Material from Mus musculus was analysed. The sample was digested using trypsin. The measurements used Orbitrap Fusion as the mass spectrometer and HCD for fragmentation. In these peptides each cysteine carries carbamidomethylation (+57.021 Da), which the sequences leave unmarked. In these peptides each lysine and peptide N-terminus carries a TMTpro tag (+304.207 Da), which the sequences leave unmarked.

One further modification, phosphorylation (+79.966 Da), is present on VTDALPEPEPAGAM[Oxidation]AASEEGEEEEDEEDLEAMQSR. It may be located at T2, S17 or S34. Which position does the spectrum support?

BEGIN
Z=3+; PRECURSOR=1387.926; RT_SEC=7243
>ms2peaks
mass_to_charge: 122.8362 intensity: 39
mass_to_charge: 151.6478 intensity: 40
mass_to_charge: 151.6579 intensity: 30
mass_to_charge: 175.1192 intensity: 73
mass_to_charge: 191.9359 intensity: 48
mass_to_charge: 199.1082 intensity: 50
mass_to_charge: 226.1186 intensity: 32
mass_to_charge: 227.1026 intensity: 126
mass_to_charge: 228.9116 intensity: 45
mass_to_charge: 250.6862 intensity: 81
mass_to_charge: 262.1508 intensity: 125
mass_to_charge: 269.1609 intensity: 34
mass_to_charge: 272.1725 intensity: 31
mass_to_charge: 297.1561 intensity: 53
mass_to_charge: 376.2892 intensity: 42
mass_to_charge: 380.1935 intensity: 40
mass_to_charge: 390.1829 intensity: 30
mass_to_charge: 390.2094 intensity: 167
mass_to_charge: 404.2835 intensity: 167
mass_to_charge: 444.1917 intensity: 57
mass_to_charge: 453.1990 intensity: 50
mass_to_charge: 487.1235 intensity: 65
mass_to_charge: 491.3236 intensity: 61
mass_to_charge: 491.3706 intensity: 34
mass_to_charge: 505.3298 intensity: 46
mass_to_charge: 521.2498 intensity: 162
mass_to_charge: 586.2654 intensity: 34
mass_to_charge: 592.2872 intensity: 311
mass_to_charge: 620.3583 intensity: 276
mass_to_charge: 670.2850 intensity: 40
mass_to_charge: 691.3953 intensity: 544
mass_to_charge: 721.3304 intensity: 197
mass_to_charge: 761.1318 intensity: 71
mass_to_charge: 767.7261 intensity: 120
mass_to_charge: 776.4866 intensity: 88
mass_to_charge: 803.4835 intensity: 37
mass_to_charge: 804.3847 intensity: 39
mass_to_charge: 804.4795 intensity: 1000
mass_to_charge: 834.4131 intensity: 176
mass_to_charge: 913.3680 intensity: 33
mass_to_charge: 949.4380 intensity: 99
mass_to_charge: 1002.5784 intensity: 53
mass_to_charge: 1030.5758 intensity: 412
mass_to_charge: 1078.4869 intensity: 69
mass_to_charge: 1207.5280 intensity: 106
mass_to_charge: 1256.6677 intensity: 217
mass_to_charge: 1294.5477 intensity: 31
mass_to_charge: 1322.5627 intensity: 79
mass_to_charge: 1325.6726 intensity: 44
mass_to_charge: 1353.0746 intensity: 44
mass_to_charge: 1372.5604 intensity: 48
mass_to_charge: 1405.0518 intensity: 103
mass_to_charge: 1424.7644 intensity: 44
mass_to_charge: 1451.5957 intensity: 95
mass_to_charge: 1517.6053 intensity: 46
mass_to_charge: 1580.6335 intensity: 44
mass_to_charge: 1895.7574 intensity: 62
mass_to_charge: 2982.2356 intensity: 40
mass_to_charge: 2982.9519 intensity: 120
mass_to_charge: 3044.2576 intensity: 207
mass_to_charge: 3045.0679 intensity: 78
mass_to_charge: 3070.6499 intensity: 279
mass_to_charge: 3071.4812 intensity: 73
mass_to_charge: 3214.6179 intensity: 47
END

Looking at b4 at 691.3953, b5 at 804.4795 and b7 at 1030.5758, the match is with S17, not with T2. y5 at 592.2872, y6 at 721.3304 and y7 at 834.4131: consistent with S17, not with S34. The location is S17: VTDALPEPEPAGAM[Oxidation]AAS[Phospho]EEGEEEEDEEDLEAMQSR.

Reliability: confident
Explained peaks:
m/z 175.12: y1
m/z 199.11: internal PE-CO
m/z 226.12: internal PAG
m/z 227.10: internal PE
m/z 262.15: y2
m/z 297.16: internal PAGA
m/z 376.29: a1
m/z 390.21: y3
m/z 404.28: b1
m/z 444.19: internal PAGAM[Oxidation]
m/z 453.20: internal PEPE
m/z 505.33: b2
m/z 521.25: y4
m/z 592.29: y5
m/z 620.36: b3
m/z 691.40: b4
m/z 721.33: y6
m/z 776.49: a5
m/z 804.48: b5
m/z 834.41: y7
m/z 949.44: y8
m/z 1002.58: a7
m/z 1030.58: b7
m/z 1078.49: y9
m/z 1207.53: y10
m/z 1256.67: b9
m/z 1322.56: y11
m/z 1424.76: b11
m/z 1451.60: y12
m/z 1517.61: y28-H3PO4 2+
m/z 1580.63: y13
m/z 1895.76: y16